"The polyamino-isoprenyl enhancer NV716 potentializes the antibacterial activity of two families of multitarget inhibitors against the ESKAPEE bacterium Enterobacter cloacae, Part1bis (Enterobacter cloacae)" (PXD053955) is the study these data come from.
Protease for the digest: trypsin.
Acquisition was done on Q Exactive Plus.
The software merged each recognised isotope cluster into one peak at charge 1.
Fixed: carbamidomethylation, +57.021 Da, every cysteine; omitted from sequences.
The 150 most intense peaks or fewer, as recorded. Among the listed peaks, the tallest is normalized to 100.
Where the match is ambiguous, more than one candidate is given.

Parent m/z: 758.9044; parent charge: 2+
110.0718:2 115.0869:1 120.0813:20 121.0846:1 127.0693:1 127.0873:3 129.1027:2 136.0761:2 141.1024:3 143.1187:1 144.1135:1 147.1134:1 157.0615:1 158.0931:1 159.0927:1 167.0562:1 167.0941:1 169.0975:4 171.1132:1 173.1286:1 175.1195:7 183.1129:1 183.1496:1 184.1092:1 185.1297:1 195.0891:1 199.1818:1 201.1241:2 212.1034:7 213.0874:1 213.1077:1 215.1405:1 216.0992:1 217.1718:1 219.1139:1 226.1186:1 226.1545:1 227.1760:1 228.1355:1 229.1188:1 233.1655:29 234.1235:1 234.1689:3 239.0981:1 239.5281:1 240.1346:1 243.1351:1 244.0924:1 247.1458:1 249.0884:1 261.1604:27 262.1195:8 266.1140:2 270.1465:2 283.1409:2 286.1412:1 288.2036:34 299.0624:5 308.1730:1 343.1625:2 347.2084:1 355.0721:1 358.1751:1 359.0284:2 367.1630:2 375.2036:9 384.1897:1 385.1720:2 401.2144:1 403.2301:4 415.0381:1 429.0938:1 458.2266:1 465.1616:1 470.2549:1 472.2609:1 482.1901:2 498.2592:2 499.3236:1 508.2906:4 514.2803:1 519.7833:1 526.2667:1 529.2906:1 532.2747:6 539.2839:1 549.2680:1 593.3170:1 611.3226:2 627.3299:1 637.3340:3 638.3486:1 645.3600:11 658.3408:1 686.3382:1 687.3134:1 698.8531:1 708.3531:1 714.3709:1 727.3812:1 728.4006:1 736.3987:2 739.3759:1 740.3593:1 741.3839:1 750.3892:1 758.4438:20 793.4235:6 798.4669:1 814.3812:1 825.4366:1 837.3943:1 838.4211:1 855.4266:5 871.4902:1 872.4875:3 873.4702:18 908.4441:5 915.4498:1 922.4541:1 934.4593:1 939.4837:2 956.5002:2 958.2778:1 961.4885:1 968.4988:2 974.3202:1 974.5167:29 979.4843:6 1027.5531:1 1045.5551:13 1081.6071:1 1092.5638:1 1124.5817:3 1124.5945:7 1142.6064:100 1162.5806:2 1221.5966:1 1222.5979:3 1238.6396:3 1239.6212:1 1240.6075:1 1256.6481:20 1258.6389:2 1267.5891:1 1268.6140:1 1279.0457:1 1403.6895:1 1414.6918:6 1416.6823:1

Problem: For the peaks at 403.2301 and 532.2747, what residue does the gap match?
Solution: The spacing comes out at 129.0446. That corresponds to glutamate (E), residue mass 129.0426.

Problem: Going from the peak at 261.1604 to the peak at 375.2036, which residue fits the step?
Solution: The observed gap, 114.0432, agrees with the residue mass of asparagine (N), 114.0429.

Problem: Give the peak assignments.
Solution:
mz,ion
120.0813,immonium F
121.0846,immonium F M+1
141.1024,PA-28 internal
158.0931,y1-17
169.0975,PA internal
175.1195,y1
184.1092,NP-28 internal
199.1818,LL-28 internal
201.1241,DL-28 internal
212.1034,NP internal
213.1077,NP internal M+1
215.1405,LE-28 internal
227.1760,LL internal
229.1188,DL internal
233.1655,a2
234.1235,FN-28 internal
234.1689,a2 M+1
243.1351,LE internal
261.1604,b2
262.1195,FN internal
270.1465,PAT internal
283.1409,NPA internal
288.2036,y2
347.2084,a3
358.1751,b3-17
375.2036,b3
384.1897,NPAT internal
385.1720,PATD internal
403.2301,y3
472.2609,b4
498.2592,PATDL internal
514.2803,y9-18^2
526.2667,b5-17
532.2747,y4
645.3600,y5
750.3892,p-17^2
855.4266,b8-17
873.4702,y7
956.5002,y8-18
974.5167,y8
1027.5531,y9-18
1045.5551,y9
1124.5945,y10-18
1142.6064,y10
1238.6396,y11-18
1239.6212,y11-17
1256.6481,y11

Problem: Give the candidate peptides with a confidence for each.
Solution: LFNPATDLLEDIR
P(correct): 99%
Close rivals: none found

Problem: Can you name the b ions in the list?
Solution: b2, b3 and b4.

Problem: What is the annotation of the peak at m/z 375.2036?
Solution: That peak, m/z 375.2036, is b3: the first 3 residues (LFN), charge 1+.